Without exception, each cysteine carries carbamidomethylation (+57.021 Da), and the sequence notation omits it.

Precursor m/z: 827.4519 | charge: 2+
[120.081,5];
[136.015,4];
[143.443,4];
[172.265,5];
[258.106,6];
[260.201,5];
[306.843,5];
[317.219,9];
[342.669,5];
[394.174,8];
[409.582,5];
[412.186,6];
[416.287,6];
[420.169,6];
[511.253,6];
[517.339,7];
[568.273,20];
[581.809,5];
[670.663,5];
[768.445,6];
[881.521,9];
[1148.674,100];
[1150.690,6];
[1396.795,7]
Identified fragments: 768.445 (y6), 881.521 (y7), 1148.674 (y10), 1396.795 (y12), 258.106 (b2), 120.081 (imm F)
Leading candidate: QEFTPGIILHTLER
Match confidence: 90%
Modifications: none; Formula: C75H120N20O22; Calculated mass: 1652.8886 Da; Bonds covered: 4 of 13; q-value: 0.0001

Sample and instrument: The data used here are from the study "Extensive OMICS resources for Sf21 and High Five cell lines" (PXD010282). The study's record names Spodoptera frugiperda and Trichoplusia ni. Experimental condition: strain: High Five; material: cells; extract: tryptic peptides, high pH reversed-phase prefractionated; method: MaxQuant Andromeda peak list, HCD FTMS. Digestion was done with trypsin. These are deconvoluted peaks, so an ion of higher charge, the precursor included, can appear at its 1+ m/z.